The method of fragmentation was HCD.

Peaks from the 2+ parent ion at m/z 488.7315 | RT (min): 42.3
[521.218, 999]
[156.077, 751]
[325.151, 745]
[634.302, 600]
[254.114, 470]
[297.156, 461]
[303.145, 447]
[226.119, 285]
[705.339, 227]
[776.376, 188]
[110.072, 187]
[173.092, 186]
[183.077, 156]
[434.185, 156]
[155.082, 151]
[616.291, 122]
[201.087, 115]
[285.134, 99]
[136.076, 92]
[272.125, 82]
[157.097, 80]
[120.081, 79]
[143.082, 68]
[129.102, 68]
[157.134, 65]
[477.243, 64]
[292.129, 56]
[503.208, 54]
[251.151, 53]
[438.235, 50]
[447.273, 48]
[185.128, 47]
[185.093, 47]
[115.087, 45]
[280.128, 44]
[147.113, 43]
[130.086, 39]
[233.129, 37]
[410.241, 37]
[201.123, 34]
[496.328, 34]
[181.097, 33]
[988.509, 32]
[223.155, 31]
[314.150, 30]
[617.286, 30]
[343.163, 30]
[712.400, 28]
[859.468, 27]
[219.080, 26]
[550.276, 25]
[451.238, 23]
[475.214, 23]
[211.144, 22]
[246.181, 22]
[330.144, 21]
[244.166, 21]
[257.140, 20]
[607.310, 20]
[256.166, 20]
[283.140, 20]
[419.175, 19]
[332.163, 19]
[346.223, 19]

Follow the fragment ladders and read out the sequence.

For the precursor at m/z 488.7315 in charge state 2+, the neutral mass is 975.448 Da.

The y series is read from the C-terminus and starts from water plus a proton (19.018):
y1 156.077: +137.059 = H
y2 303.145: +147.068 = F
y3 434.185: +131.040 = M
y4 521.218: +87.033 = S
y5 634.302: +113.084 = L/I
y6 705.339: +71.037 = A
y7 776.376: +71.037 = A
Step from the final y ion to the whole peptide (MH+): 200.08 = a gap consistent with A + E

b ions read from the N-terminal end; the starting point is a proton (1.007):
b2 201.087: +200.080 = a gap consistent with A + E
b3 272.125: +71.038 = A
b4 343.163: +71.038 = A

So far the sequence reads {200.080}AALSMFH, with masses in place of the unread parts. L is written for L/I.

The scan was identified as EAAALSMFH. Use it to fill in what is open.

The gap of 200.080 is EA, calculated 200.080.
Calculated mass 975.448 Da; observed 975.448 Da.

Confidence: confident
Peak labels:
110.072	imm. H
115.087	int. AA-CO
120.081	imm. F
143.082	int. AA
156.077	y(1)
157.134	int. AL-CO
173.092	a(2)
183.077	b(2)-H2O
185.128	int. AL
201.087	b(2)
201.123	int. LS
219.080	int. SM
254.114	b(3)-H2O
256.166	int. AAL
272.125	b(3)
285.134	y(2)-H2O
303.145	y(2)
325.151	b(4)-H2O
332.163	int. LSM
343.163	b(4)
434.185	y(3)
438.235	b(5)-H2O
503.208	y(4)-H2O
521.218	y(4)
616.291	y(5)-H2O
634.302	y(5)
705.339	y(6)
776.376	y(7)